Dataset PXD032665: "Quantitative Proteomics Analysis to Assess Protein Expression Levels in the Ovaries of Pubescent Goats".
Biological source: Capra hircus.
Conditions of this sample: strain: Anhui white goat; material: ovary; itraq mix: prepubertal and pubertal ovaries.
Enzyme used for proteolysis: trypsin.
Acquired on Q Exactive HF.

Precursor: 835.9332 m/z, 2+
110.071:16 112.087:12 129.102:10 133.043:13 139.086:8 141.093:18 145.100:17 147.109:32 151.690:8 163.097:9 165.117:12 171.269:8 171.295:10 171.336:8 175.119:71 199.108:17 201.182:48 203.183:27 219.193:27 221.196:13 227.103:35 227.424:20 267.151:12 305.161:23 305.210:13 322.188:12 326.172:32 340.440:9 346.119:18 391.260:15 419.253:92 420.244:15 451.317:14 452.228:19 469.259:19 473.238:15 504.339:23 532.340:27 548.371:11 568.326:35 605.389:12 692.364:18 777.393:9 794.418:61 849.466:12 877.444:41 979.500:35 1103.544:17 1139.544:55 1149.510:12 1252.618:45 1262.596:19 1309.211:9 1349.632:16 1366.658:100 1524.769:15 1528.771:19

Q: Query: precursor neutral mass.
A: Subtract 1.00728 from the m/z and multiply the result by 2: 1669.852 Da.

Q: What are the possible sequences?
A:
* (itraq8)-NLC(cam)GQPEVFFR [0.99]

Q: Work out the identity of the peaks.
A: b1 (419.25) | y1 (175.12) | y6 (794.42) | y9 (1139.54) | y10 (1252.62) | b5 (877.44) | y4 (568.33) | y8 (979.50) | PE internal (227.10) | PEV internal (326.17) | b2 (532.34) | a2 (504.34) | y2-NH3 (305.16) | y3-NH3 (452.23) | y3 (469.26) | C(cam)GQ internal (346.12) | b3 (692.36) | b7 (1103.54) | PE-CO internal (199.11) | a1 (391.26) | PEVF internal (473.24) | imm. C(cam) (133.04) | intact tag (305.21) | imm. R-NH3 (112.09) | y2 (322.19) | y6-NH3 (777.39)

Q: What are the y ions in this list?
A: y1, y2, y3, y4, y6, y8, y9 and y10.

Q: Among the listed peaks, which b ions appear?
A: b1, b2, b3, b5 and b7.